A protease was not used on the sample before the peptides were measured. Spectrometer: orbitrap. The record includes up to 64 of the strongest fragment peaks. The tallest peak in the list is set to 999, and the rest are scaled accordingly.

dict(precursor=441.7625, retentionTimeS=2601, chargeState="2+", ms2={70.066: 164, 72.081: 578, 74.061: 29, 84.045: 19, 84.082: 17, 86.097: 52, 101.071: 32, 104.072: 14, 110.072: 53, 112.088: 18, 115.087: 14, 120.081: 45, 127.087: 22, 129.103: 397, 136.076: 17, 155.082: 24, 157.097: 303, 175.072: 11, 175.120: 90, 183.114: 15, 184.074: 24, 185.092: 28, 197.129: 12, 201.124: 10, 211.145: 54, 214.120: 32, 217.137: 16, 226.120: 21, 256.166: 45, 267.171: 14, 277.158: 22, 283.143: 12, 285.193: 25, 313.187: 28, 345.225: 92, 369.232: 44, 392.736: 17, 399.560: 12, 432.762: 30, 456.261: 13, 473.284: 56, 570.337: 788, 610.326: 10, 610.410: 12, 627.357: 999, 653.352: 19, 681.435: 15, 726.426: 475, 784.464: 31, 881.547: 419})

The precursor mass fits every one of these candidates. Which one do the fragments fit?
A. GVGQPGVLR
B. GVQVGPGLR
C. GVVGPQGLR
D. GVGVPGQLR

It is C, GVVGPQGLR. Series b and y, matched ions: 4 for A, 4 for B, 9 for C and 7 for D.

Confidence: 0.99
Annotated peaks: imm(P) 70.07, imm(V) 72.08, imm(Q-NH3) 84.05, imm(L/I) 86.10, imm(Q) 101.07, imm(R-NH3) 112.09, internal GP-CO 127.09, a2 129.10, internal GP 155.08, b2 157.10, y1 175.12, internal PQ 226.12, b3 256.17, y5-NH3^2 277.16, internal GPQ 283.14, a4 285.19, b4 313.19, y3 345.23, p-H2O^2 432.76, y4-NH3 456.26, y4 473.28, y5 570.34, y6-NH3 610.33, y6 627.36, y7 726.43